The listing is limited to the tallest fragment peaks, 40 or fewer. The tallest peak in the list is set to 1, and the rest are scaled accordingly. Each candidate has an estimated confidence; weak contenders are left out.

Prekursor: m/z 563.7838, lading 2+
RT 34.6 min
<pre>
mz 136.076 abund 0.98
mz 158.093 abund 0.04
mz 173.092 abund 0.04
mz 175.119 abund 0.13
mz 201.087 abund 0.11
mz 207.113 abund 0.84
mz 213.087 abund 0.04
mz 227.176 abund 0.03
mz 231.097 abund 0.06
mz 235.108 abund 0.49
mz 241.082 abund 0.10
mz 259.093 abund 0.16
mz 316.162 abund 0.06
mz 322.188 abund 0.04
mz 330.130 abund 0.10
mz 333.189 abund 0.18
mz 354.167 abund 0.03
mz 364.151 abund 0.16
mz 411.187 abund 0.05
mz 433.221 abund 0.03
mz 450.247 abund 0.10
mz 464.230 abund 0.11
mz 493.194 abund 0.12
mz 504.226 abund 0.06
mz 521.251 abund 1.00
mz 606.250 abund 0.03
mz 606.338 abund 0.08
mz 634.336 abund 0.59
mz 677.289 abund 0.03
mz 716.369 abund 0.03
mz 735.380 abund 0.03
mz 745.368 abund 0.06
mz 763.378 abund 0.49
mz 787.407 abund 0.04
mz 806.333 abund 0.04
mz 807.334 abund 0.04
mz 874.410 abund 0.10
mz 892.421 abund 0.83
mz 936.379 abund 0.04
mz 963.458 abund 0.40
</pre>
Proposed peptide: AQVQFYGTGR [likely]
Neutral mass: 1125.553 Da
Annotation: [(136.076, "immonium Y"), (158.093, "y1-NH3+"), (175.119, "y1+"), (316.162, "y3-NH3+"), (333.189, "y3+"), (464.230, "y8++")]
Probably mixed in: YAEEIGMGTR/2 at m/z 563.77, with b2+ 235.108, b3+ 364.151, b4+ 493.194, y5+ 521.251, y6+ 634.336, y7+ 763.378, y8+ 892.421, y9+ 963.458

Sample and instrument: Sample organism: Moorella thermoacetica ATCC 39073. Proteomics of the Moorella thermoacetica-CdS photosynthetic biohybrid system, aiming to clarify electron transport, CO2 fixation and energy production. The sample: strain: ATCC 39073. Proteins were cut into peptides with trypsin. The peptide ions were fragmented by HCD; the mass spectrometer was Orbitrap Fusion Lumos.